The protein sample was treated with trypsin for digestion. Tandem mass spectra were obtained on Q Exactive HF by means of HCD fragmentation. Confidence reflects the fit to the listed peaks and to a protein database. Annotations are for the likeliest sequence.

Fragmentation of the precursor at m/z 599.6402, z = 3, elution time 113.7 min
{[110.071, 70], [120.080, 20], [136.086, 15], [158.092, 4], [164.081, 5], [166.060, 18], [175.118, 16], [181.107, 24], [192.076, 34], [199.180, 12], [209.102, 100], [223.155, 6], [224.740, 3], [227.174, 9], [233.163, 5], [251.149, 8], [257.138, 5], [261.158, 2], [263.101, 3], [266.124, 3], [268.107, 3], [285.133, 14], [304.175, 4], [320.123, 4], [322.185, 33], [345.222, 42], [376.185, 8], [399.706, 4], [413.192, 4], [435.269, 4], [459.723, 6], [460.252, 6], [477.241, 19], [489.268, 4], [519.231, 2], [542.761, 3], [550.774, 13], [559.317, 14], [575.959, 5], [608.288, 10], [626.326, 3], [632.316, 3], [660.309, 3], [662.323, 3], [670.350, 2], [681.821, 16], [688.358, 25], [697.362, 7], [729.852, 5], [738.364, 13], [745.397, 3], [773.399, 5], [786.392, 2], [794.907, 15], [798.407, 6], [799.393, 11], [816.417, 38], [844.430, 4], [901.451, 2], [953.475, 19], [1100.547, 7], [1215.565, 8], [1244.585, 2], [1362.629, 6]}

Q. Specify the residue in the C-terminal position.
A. R, that is, arginine.

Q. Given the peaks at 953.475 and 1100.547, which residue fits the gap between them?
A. Peak-to-peak difference 147.072; matches phenylalanine (F), residue mass 147.068.

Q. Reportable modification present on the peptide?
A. Modifications to report: none.

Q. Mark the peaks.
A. 175.118: y1, 345.222: y3, 460.252: y4, 559.317: y5, 688.358: y6, 816.417: y7, 953.475: y8, 477.241: y8^2+, 1100.547: y9, 550.774: y9^2+, 1215.565: y10, 608.288: y10^2+, 1362.629: y11, 681.821: y11^2+, 738.364: y12^2+, 794.907: y13^2+, 575.959: y14^3+, 209.102: b2, 322.185: b3, 435.269: b4, 697.362: b6, 844.430: b7, 158.092: y1-NH3, 670.350: y6-H2O, 798.407: y7-H2O, 799.393: y7-NH3, 399.706: y7-H2O^2+, 729.852: y12-NH3^2+, 786.392: y13-NH3^2+, 304.175: b3-H2O, 181.107: a2, 199.180: internal LL-CO, 223.155: internal HL-CO, 227.174: internal LL, 233.163: internal LF-CO, 251.149: internal HL, 257.138: internal FH-CO, 261.158: internal LF, 263.101: internal FD, 266.124: internal HQ, 285.133: internal FH, 376.185: internal LFD, 413.192: internal FHQ, 489.268: internal LLFD, 110.071: imm. H, 120.080: imm. F

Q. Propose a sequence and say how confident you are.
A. AHLLFDFHQEVDGLR
Match probability: 99%